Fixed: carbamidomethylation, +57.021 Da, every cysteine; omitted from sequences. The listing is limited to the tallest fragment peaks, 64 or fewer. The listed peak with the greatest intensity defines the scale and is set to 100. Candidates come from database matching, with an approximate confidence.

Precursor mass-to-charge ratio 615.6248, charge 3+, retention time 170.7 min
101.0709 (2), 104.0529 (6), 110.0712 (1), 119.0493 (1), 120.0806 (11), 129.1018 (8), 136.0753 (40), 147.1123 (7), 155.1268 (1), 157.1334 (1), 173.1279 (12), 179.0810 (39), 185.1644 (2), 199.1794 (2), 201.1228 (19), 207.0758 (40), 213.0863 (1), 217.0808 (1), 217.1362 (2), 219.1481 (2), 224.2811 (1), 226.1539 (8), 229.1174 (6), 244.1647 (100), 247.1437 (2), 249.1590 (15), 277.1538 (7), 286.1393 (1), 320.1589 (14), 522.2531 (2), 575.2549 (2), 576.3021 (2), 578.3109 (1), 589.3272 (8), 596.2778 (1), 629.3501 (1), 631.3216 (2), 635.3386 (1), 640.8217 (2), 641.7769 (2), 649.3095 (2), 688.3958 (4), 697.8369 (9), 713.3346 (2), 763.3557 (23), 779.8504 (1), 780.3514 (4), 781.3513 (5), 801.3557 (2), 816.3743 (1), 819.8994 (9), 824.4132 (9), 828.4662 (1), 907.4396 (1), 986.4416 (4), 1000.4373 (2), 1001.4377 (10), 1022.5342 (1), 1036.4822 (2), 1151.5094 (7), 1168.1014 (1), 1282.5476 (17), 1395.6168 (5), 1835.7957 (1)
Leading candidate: (+43.01)-YLMDEGAHLHIYDPK
How sure: 99%
Modified residues: carbamylation on the N-terminus | Formula: C83H121N21O25S | Theoretical neutral mass: 1843.8563 Da | Precursor mass error: -2.0 ppm | Explained intensity: 66% | Backbone bonds with an ion: 8 of 14 | From protein: UDP-glucose 6-dehydrogenase (UGDH, O60701) | Position in protein: 356-370 | Species: Homo sapiens | Order taken from the database: D4-A7, H8-H10, Y12-D13
Annotation:
147.1123  y1
244.1647  y2
522.2531  y4
635.3386  y5
1022.5342  y8
697.8369  y12^2
763.3557  y13^2
819.8994  y14^2
207.0758  b1
320.1589  b2
801.3557  b13^2
129.1018  y1-H2O
226.1539  y2-H2O
631.3216  y11-H2O^2
179.0810  a1
213.0863  int DP
249.1590  int IY-CO
277.1538  int IY
104.0529  imm(M)
110.0712  imm(H)
136.0753  imm(Y)

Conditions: The origin of the sample is Homo sapiens. Recorded for this sample: material: cells; strain: 143B.TK- and its rho0 derivative (mixed); method: SILAC labelling, Q Exactive; silac mix: rho0 cells versus parental 143B.TK- cells; fraction: pH 5. Proteins were cut into peptides with trypsin. Fragmentation by HCD.